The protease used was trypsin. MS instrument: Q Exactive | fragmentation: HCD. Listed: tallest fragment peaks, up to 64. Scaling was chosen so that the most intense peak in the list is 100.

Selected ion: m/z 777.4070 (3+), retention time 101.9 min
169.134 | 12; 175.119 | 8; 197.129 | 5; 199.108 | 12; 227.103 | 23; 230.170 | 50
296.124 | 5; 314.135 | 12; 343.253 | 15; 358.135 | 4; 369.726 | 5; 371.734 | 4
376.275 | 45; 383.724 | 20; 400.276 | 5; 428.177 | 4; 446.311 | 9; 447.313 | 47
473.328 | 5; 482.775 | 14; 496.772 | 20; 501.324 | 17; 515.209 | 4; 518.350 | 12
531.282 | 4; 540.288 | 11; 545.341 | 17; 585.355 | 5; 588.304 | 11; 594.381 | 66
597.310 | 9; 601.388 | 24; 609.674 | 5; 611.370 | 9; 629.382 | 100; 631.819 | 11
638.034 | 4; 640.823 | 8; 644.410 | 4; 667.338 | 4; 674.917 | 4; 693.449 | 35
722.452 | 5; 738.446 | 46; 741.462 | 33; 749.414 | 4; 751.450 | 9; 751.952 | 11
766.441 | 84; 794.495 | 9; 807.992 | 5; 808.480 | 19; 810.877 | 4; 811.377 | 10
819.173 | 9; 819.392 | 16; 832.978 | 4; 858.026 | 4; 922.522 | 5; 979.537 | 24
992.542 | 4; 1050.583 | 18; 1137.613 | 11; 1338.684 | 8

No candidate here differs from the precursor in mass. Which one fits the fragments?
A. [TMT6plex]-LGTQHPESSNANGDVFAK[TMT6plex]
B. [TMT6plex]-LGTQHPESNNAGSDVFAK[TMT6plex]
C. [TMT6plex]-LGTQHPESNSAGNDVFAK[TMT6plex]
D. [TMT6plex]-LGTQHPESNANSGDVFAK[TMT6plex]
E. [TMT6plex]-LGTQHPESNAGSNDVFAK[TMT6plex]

C fits best. Count of matched b and y ions: 19 for A, 18 for B, 22 for C, 18 for D and 19 for E.

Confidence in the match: 99%
Fragment ions: 629.382: b4, 766.441: b5, 594.381: y3, 230.170: intact tag, 447.313: y2, 738.446: a5, 376.275: y1, 693.449: y4, 979.537: y7, 601.388: a4, 227.103: int. PE, 383.724: b5²⁺, 496.772: b7²⁺, 808.480: y5, 1050.583: y8, 501.324: b3, 819.392: b14²⁺, 343.253: b1, 199.108: int. PE-CO, 314.135: int. PES, 631.819: b10-H2O²⁺, 540.288: b8²⁺, 588.304: b9-H2O²⁺, 1137.613: y9, 611.370: b4-H2O, 597.310: b9²⁺, 1338.684: y11, 640.823: b10²⁺, 296.124: int. PES-H2O, 400.276: b2, 473.328: a3, 922.522: y6, 667.338: b11-H2O²⁺, 810.877: b14-NH3²⁺, 515.209: int. PESNS, 531.282: b8-H2O²⁺, 749.414: b5-NH3, 358.135: int. AGND, 428.177: int. PESN, 992.542: b7